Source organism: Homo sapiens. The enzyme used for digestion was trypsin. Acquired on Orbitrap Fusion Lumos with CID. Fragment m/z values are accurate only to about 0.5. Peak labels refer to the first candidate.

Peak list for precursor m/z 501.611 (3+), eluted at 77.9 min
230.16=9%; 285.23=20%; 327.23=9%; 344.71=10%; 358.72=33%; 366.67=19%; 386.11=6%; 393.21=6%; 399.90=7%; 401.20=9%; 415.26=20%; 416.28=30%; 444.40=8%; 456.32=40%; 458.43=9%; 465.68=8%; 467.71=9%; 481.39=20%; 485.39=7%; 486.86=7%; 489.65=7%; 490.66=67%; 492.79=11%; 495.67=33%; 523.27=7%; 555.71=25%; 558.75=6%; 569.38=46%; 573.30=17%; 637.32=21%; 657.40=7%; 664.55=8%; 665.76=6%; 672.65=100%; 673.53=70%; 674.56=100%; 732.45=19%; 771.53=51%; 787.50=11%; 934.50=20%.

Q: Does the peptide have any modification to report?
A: Yes. On the peptide: a TMT 6/10/11-plex tag on the N-terminus.

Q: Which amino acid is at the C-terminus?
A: Arginine (R)

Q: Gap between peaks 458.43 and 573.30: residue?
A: Gap of 114.87 observed, consistent with residue mass 115.03 for aspartate (D).

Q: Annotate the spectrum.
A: 458.43 = y4, 573.30 = y5 +D, 674.56 = y6 +T, 787.50 = y7 +L, 934.50 = y8 +F, 467.71 = y8++, 569.38 = b3 +(+229.16)-SHD, 285.23 = b3++, 358.72 = b4++ +F, 415.26 = b5++ +L, 465.68 = b6++ +T, 523.27 = b7++ +D, 558.75 = b8++ +A, 657.40 = y6-NH3, 495.67 = p-H2O+++

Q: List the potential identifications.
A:
1. (+229.16)-SHDFLTDAIVR (prob. 99%)

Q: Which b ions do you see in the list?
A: b3, b4, b5, b6, b7 and b8.

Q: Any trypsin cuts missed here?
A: Count: 0.